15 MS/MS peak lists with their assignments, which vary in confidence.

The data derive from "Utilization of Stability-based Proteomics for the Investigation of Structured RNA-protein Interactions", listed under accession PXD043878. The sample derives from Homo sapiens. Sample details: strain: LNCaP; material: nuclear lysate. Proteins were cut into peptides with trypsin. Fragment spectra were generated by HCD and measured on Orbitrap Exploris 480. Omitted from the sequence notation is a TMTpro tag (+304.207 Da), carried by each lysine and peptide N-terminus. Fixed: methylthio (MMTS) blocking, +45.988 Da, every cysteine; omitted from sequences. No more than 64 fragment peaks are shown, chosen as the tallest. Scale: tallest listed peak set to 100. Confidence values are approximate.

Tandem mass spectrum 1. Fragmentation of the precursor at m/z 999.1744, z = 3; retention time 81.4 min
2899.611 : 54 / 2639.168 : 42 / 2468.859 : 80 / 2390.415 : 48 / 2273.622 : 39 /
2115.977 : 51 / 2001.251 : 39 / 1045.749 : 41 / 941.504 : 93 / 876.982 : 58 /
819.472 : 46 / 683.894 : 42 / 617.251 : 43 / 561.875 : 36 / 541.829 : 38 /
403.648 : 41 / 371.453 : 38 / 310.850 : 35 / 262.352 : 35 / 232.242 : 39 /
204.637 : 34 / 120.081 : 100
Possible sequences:
- SNEGKLEGLTDEFEELEFLST - 60%
Assigned peaks: {"b7(2+)": 683.894, "b10(2+)": 819.472, "b11(2+)": 876.982, "b12(2+)": 941.504, "imm(F)": 120.081}

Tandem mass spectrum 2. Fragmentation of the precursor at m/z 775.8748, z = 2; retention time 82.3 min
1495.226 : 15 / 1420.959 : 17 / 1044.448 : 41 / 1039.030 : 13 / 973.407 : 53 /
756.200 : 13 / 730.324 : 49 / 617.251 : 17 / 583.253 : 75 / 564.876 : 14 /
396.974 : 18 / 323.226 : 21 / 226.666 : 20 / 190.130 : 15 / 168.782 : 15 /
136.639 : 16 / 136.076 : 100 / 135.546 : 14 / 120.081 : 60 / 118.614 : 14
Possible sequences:
- CEFQDAYVLL - 60%
Assigned peaks: {"b2": 583.253, "b3": 730.324, "b5": 973.407, "b6": 1044.448, "imm(F)": 120.081, "imm(Y)": 136.076}

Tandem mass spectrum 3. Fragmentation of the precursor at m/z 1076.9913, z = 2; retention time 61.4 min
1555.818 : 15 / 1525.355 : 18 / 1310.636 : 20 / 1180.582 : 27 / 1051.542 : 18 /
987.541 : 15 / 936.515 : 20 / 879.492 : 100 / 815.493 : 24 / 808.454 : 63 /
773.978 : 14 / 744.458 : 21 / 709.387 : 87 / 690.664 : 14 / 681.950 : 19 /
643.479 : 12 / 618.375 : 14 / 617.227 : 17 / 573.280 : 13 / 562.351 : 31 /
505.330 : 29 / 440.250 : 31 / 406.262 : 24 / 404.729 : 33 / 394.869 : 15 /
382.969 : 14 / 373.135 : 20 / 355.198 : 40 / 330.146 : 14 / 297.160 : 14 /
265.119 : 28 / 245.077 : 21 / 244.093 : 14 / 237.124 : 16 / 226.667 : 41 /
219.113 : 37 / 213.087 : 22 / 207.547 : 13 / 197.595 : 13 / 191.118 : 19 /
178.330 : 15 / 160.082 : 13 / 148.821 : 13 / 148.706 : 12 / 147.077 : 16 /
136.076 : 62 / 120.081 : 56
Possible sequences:
- TVGM[Oxidation]VAGDEETYEVFAD - 99%
Modifications: oxidation on M4
Formula: C87[13C]7H142N18[15N]2O35S
Assigned peaks: {"b1": 406.262, "b2": 505.330, "b3": 562.351, "b4": 709.387, "b5": 808.454, "b6": 879.492, "b7": 936.515, "b8": 1051.542, "b9": 1180.582, "b5-CH4SO": 744.458, "b6-CH4SO": 815.493, "b8-CH4SO": 987.541, "internal FA-CO": 191.118, "internal FA": 219.113, "internal TY-CO": 237.124, "internal AGD": 244.093, "internal DE": 245.077, "internal TY": 265.119, "internal AGDE": 373.135, "imm(F)": 120.081, "imm(Y)": 136.076}

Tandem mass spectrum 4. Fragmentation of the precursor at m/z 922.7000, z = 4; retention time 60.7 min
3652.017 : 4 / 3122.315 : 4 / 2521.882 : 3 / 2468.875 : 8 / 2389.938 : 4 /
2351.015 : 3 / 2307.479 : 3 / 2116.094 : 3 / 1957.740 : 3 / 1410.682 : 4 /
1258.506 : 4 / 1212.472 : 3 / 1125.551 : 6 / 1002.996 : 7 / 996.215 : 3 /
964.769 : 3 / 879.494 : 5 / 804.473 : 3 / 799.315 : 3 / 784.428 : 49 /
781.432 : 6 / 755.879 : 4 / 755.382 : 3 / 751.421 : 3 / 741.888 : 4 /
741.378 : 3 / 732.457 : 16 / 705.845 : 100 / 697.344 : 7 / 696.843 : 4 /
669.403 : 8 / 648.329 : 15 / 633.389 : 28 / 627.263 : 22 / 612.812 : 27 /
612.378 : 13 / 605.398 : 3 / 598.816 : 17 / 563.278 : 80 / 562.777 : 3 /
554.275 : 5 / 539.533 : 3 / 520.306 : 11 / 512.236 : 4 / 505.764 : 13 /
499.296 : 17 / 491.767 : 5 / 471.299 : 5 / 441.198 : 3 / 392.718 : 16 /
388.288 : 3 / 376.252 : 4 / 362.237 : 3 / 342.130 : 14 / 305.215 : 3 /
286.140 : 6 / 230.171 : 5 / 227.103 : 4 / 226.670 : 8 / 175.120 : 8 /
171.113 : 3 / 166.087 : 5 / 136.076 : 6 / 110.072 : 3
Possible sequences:
- ASGIVM[Oxidation]PDGSGIYDPCEKEATDAIGHLDR - 90%
Modifications: oxidation on M6
Formula: C144[13C]14H253N37[15N]4O53S3
Assigned peaks: {"y1": 175.120, "y7": 781.432, "y15(2+)": 1002.996, "b1": 376.252, "b3": 520.306, "b4": 633.389, "b5": 732.457, "b6": 879.494, "a4": 605.398, "imm(H)": 110.072, "imm(Y)": 136.076, "whole tag": 305.215}

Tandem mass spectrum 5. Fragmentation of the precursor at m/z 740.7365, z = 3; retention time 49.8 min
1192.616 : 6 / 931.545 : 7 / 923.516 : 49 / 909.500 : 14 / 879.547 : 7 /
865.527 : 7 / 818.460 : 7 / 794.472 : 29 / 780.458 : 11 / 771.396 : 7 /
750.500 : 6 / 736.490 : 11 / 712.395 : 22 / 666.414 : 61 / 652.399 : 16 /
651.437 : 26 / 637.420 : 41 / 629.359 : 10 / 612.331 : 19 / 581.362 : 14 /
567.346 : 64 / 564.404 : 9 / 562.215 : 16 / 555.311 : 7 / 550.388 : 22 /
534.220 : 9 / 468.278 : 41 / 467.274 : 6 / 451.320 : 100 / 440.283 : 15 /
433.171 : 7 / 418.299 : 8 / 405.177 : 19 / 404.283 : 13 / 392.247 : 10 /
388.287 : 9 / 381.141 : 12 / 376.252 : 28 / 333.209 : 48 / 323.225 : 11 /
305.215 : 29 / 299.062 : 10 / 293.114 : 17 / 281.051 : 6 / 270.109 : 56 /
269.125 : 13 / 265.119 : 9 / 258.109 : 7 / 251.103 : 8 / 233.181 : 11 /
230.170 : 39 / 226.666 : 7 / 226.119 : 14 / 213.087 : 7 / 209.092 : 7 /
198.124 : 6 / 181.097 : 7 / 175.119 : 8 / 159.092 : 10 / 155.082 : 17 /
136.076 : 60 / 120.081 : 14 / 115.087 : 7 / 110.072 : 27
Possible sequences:
- YVVQEPGDYEVSVK - 99%
Modifications: only the fixed ones
Formula: C89[13C]14H160N18[15N]4O31
Assigned peaks: {"y1": 451.320, "y2": 550.388, "y3": 637.420, "y4": 736.490, "y5": 865.527, "b1": 468.278, "b2": 567.346, "b3": 666.414, "b4": 794.472, "b5": 923.516, "b8": 1192.616, "a1": 440.283, "internal PG": 155.082, "internal QE": 258.109, "internal YE-CO": 265.119, "internal PGD": 270.109, "internal YE": 293.114, "internal PGDY": 433.171, "internal PGDYE": 562.215, "imm(Y)": 136.076, "whole tag": 305.215}

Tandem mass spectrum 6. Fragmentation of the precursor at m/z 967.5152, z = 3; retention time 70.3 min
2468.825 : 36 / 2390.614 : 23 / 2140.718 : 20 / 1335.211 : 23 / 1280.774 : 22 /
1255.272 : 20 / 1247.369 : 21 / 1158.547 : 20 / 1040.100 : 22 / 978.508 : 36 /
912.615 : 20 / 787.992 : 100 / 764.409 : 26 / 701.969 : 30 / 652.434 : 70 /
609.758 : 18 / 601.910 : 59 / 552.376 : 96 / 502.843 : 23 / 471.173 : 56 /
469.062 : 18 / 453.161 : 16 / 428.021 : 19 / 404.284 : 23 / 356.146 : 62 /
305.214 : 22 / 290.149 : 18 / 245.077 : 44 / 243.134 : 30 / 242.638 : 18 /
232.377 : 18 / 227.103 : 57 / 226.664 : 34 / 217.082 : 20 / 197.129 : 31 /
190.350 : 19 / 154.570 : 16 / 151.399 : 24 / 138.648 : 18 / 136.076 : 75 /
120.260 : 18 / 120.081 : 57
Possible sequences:
- VKPAVVTVGDFPEEDYGLDEI - 90%
Modifications: only the fixed ones
Formula: C120[13C]14H208N24[15N]4O42
Assigned peaks: {"b1": 404.284, "b4(2+)": 502.843, "b5(2+)": 552.376, "b6(2+)": 601.910, "b7(2+)": 652.434, "b8(2+)": 701.969, "b10(2+)": 787.992, "y2-H2O": 243.134, "internal ED-CO": 217.082, "internal PE": 227.103, "internal ED": 245.077, "internal PEE": 356.146, "internal PEED": 471.173, "imm(F)": 120.081, "imm(Y)": 136.076, "whole tag": 305.214}

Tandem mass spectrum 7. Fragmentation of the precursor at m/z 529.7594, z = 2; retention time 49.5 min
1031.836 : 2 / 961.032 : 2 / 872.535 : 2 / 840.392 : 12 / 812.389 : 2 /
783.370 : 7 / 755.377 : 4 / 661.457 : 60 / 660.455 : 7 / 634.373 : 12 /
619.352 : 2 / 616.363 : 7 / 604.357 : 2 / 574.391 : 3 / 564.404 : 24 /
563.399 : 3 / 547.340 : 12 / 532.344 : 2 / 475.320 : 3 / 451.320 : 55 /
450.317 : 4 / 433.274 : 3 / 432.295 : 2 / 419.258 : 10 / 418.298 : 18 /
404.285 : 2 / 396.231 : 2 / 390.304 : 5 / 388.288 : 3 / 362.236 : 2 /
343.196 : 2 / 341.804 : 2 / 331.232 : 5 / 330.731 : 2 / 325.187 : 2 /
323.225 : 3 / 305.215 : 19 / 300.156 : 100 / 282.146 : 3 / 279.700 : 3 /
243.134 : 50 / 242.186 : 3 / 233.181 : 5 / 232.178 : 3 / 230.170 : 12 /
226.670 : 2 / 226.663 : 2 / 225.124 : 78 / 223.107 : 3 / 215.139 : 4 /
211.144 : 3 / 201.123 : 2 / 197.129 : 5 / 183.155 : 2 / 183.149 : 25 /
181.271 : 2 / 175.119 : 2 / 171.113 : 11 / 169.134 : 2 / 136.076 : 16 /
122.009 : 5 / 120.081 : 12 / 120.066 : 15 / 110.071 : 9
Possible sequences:
- LESCGVT - 80%
Assigned peaks: {"y1": 120.066, "b1": 418.298, "b2": 547.340, "b3": 634.373, "b4": 783.370, "b5": 840.392, "y2-H2O": 201.123, "b3-H2O": 616.363, "a1": 390.304, "a4": 755.377, "whole tag": 305.215}

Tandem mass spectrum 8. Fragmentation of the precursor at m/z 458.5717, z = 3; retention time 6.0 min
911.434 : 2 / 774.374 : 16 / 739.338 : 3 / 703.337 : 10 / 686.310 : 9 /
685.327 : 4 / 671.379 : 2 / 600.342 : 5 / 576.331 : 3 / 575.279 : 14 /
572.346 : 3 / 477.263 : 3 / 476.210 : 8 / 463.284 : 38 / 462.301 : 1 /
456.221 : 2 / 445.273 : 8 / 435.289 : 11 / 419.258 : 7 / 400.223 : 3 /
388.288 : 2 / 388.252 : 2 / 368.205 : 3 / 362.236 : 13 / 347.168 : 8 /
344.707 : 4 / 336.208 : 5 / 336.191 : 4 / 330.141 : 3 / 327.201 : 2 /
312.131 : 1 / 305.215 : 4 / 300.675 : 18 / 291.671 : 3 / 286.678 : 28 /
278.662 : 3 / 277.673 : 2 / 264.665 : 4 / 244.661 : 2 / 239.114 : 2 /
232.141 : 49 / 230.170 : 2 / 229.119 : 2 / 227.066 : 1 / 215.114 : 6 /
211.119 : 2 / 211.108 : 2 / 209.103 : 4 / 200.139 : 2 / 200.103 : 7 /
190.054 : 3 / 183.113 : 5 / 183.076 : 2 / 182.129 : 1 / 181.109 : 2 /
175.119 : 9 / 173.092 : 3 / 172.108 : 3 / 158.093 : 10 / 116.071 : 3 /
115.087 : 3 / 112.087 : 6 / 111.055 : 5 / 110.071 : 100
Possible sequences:
- GTHAQVEDGR - 99%
Modifications: only the fixed ones
Formula: C50[13C]7H93N17[15N]2O20
Assigned peaks: {"y1": 175.119, "y2": 232.141, "y3": 347.168, "y4": 476.210, "y5": 575.279, "y6": 703.337, "y7": 774.374, "y8": 911.434, "y8(2+)": 456.221, "b1": 362.236, "b2": 463.284, "b3": 600.342, "b3(2+)": 300.675, "b4": 671.379, "b4(2+)": 336.191, "b5(2+)": 400.223, "y1-NH3": 158.093, "y2-NH3": 215.114, "y3-NH3": 330.141, "y6-H2O": 685.327, "y6-NH3": 686.310, "b2-H2O": 445.273, "b3-H2O(2+)": 291.671, "a2": 435.289, "a3": 572.346, "internal AQ-CO": 172.108, "internal HA-CO": 181.109, "internal AQ": 200.103, "internal HA": 209.103, "internal VE-H2O": 211.108, "internal TH-CO": 211.119, "internal VE": 229.119, "internal TH": 239.114, "imm(H)": 110.071, "imm(R-NH3)": 112.087, "whole tag": 305.215}

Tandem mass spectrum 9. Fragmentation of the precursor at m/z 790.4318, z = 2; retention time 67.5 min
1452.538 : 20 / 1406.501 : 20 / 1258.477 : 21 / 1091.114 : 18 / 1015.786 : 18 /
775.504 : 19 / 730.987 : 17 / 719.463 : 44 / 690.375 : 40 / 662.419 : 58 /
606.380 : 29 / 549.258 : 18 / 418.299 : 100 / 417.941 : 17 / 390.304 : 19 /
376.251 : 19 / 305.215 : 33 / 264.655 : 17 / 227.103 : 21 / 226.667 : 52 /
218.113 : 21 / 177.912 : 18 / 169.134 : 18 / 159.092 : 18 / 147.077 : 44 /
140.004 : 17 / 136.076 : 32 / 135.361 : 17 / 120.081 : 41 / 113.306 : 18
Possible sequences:
- LPFLDSQTGVAQ - 80%
Assigned peaks: {"y1": 147.077, "y2": 218.113, "b1": 418.299, "b3": 662.419, "b4": 775.504, "a1": 390.304, "imm(F)": 120.081, "whole tag": 305.215}

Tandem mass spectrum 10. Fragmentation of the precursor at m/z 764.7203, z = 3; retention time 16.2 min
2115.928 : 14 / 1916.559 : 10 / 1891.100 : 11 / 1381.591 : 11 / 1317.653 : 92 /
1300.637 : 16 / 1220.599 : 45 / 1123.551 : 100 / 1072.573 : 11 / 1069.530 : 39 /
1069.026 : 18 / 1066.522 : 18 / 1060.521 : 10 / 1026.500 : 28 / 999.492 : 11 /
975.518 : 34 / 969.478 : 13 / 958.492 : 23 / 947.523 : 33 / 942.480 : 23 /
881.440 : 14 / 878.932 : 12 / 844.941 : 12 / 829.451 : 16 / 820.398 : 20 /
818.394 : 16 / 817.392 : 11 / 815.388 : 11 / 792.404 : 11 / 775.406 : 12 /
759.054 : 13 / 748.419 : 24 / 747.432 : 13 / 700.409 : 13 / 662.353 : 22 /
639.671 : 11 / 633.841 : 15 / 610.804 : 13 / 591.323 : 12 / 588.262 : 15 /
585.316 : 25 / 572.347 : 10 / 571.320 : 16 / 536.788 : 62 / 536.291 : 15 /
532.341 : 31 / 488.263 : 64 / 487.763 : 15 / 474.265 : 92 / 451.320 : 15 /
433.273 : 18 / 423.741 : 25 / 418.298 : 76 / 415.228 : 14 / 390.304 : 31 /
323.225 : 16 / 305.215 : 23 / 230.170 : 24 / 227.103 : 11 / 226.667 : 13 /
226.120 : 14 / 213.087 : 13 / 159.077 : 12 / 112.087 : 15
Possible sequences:
- QRQEEPPPGPQRPDQSAA - 90%
Modifications: only the fixed ones
Formula: C90[13C]7H155N29[15N]2O33
Assigned peaks: {"y6": 588.262, "y9": 969.478, "y10": 1026.500, "y11": 1123.551, "y12": 1220.599, "y12(2+)": 610.804, "y13": 1317.653, "b1": 433.273, "b4(2+)": 423.741, "b5": 975.518, "b5(2+)": 488.263, "b6": 1072.573, "b6(2+)": 536.788, "b7(2+)": 585.316, "b8(2+)": 633.841, "b9(2+)": 662.353, "y13-NH3": 1300.637, "b2-NH3": 572.347, "b3-NH3": 700.409, "b4-NH3": 829.451, "b4-NH3(2+)": 415.228, "b5-NH3": 958.492, "a5": 947.523, "precursor-NH3(3+)": 759.054, "internal SA": 159.077, "internal PD": 213.087, "internal PQ": 226.120, "internal EP": 227.103, "internal PGPQR": 536.291, "imm(R-NH3)": 112.087, "whole tag": 305.215}

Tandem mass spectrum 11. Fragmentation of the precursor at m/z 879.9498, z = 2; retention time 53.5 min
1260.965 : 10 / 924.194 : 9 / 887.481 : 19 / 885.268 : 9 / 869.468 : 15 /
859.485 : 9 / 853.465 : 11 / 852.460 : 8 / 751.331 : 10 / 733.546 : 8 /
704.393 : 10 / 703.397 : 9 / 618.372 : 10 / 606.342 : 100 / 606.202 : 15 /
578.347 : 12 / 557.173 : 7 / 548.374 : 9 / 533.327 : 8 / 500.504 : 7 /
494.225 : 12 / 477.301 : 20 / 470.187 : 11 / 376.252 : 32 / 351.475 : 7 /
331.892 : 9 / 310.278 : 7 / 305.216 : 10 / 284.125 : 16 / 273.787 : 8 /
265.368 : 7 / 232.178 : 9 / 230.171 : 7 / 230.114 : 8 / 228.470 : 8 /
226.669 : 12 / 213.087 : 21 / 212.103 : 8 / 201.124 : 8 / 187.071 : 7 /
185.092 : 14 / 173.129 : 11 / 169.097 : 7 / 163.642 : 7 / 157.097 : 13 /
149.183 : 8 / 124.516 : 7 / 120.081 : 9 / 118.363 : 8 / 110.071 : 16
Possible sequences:
- ATEPPSPDAGELSLA - 60%
Assigned peaks: {"b1": 376.252, "b2": 477.301, "b3": 606.342, "b4": 703.397, "b6": 887.481, "b6-H2O": 869.468, "a3": 578.347, "a6": 859.485, "internal PDA": 284.125, "internal PDAGE": 470.187, "internal PPSPD": 494.225, "whole tag": 305.216}

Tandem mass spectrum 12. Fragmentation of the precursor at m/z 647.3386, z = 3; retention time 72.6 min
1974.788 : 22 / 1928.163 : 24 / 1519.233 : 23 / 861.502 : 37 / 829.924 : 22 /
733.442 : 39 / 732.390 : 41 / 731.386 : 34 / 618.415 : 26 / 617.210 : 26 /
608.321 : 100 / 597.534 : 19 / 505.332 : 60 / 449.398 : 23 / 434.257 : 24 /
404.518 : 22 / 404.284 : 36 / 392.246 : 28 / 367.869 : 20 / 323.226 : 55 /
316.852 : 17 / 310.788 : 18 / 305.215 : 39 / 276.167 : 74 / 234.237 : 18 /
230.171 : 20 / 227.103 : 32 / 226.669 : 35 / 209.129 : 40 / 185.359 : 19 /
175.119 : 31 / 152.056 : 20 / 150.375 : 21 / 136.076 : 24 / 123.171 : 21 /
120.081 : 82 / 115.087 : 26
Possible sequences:
- SLLDQIPEMFADTR - 99%
Modifications: only the fixed ones
Formula: C79[13C]7H139N19[15N]2O27S
Assigned peaks: {"y1": 175.119, "y2": 276.167, "b1": 392.246, "b2": 505.332, "b3": 618.415, "b4": 733.442, "b5": 861.502, "imm(F)": 120.081, "whole tag": 305.215}

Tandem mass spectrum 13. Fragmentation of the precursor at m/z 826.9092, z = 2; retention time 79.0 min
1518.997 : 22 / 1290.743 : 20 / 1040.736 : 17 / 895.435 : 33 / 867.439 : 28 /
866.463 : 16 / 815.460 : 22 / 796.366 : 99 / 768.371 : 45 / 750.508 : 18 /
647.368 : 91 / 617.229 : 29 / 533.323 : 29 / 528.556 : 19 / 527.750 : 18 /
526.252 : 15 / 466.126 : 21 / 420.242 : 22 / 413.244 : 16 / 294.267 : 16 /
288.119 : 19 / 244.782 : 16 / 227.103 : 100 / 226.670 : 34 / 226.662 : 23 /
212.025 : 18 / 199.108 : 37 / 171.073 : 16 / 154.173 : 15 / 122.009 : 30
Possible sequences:
- DLNCVPEIADTL - 70%
Assigned peaks: {"b1": 420.242, "b2": 533.323, "b3": 647.368, "b4": 796.366, "b5": 895.435, "a4": 768.371, "a5": 867.439, "internal ADT": 288.119, "internal PEIAD": 526.252}

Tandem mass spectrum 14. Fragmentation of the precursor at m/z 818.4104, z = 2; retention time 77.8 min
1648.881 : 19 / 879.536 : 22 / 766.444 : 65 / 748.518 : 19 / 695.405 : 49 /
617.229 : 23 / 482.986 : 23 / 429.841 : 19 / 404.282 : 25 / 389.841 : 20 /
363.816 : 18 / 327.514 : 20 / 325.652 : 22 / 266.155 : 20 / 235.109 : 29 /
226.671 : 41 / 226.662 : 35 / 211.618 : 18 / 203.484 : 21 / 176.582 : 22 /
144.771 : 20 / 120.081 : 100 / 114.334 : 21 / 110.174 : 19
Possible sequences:
- VYQAIEEADFF - 55%
Assigned peaks: {"b1": 404.282, "b3": 695.405, "b4": 766.444, "b5": 879.536, "imm(F)": 120.081}

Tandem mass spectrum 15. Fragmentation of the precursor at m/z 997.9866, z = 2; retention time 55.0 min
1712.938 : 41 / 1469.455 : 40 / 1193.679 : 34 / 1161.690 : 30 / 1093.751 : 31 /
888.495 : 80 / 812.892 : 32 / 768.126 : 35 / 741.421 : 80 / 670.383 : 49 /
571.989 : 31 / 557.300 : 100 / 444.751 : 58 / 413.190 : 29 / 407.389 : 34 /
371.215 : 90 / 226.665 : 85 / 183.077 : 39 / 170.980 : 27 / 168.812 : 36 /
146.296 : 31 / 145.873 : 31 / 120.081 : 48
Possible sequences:
- HDIAFVEFDNEVQAG - 85%
Modifications: only the fixed ones
Formula: C83[13C]7H132N20[15N]2O29
Assigned peaks: {"b2": 557.300, "b3": 670.383, "b4": 741.421, "b5": 888.495, "imm(F)": 120.081}